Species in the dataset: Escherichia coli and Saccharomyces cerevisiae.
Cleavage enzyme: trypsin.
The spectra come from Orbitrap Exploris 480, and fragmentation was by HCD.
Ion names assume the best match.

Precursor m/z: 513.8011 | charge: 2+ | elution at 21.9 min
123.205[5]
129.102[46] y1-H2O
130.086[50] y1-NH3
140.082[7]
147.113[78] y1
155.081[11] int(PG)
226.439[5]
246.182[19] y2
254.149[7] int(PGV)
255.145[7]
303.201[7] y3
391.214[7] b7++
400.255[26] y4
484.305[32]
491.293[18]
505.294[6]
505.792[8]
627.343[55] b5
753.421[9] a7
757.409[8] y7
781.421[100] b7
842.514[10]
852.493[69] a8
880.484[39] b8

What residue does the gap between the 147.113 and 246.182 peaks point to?
Spacing 99.069 -> valine (V), residue mass 99.068.

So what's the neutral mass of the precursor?
Evaluating 2 × (m/z − 1.00728) gives 1025.588 Da.

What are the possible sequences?
LRDELPGVK
Estimated confidence: secure
Close rivals: none in contention

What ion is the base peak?
m/z 781.421 = b7; the first 7 residues (LRDELPG), charge 1+.